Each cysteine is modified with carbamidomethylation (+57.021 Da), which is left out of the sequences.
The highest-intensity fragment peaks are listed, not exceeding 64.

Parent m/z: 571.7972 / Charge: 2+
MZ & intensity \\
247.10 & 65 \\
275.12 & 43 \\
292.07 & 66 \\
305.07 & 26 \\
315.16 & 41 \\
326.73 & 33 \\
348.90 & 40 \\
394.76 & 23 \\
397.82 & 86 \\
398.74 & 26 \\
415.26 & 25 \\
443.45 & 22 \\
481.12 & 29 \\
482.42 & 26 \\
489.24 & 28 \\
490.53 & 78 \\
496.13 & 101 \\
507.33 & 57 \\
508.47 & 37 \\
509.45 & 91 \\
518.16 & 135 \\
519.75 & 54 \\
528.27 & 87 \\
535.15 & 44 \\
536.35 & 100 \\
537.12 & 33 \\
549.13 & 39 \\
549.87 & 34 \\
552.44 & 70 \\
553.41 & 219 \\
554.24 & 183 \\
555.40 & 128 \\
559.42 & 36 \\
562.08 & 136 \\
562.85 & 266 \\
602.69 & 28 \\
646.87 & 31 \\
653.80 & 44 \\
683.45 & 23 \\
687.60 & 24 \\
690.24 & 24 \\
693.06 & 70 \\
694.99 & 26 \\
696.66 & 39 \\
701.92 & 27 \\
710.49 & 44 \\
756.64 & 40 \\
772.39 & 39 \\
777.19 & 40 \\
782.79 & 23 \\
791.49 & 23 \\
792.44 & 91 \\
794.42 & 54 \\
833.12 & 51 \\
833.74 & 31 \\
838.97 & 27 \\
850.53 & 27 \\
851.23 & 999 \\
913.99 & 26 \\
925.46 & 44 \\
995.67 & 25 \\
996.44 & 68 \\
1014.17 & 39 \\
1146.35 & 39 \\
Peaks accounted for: 562.08 y6 | 794.42 y8 | 397.82 y8(2+) | 851.23 y9 | 292.07 b2 | 925.46 b9 | 996.44 b10 | 275.12 b2-NH3 | 562.85 parent-H2O(2+)
Peptide candidates: {"YKGTMGTSVAK": "99%"}
Calculated monoisotopic mass: 1141.5801 Da | Intensity explained: 39% | Backbone bonds with an ion: 5 of 10 | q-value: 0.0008 | Observed mass: 1141.580 Da | Order taken from the database: Y1-K2, T4-M5, G6-V9

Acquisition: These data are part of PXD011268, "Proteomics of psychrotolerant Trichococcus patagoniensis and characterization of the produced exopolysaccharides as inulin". Origin (species): Trichococcus patagoniensis. The sample: strain: DSM 18806T; material: cells; treatment: growth at 30 °C; extract: French press lysate, in-gel tryptic digest; fraction: gel slice a. Protein cleavage by trypsin. Recorded with CID fragmentation (instrument: LTQ Orbitrap). Expect fragment mass errors of up to 0.5 m/z.